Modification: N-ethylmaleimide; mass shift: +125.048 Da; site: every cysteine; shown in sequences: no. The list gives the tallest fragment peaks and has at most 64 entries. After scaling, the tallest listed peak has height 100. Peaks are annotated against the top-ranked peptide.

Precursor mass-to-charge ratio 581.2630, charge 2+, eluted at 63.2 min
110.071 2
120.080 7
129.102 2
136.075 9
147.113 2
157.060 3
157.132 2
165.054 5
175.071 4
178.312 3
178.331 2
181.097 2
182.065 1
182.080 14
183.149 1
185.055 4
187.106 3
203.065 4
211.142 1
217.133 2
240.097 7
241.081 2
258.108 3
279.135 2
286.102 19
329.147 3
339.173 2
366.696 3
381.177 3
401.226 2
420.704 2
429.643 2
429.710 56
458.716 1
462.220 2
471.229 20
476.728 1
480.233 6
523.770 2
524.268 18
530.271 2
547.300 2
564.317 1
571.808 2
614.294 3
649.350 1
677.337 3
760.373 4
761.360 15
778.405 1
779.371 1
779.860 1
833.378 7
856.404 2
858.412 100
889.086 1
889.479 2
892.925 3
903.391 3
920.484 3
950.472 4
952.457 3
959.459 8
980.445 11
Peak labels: 182.080 -> y_1 +Y, 329.147 -> y_2 +F, 614.294 -> y_4 +RE, 761.360 -> y_5 +F, 858.412 -> y_6 +P, 429.710 -> y_6²⁺, 959.459 -> y_7 +T, 480.233 -> y_7²⁺, 203.065 -> b_2 +DS, 833.378 -> b_7, 980.445 -> b_8 +F, 420.704 -> y_6-H2O²⁺, 471.229 -> y_7-H2O²⁺, 185.055 -> b_2-H2O, 286.102 -> b_3-H2O, 175.071 -> a_2, 401.226 -> internal PFR, 530.271 -> internal PFRE, 677.337 -> internal PFREF, 120.080 -> imm. F, 136.075 -> imm. Y
Sequence: DSTPFREFY
Est. probability: 0.99
Precursor error: -2.1 ppm
Intensity explained: 72%
Cleavages seen: 6 of 8
Observed mass: 1160.511 Da
Peptide ends: one end was not made by the enzyme
Residues the ladder does not order: D1-S2, R6-E7

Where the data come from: Species listed for the study: Yarrowia lipolytica and Rhodotorula toruloides. Experimental condition: strain: IFO0880; material: cells; method: label-free data-dependent acquisition, Orbitrap Fusion Lumos. Proteolysis was carried out with trypsin. Fragmentation by HCD.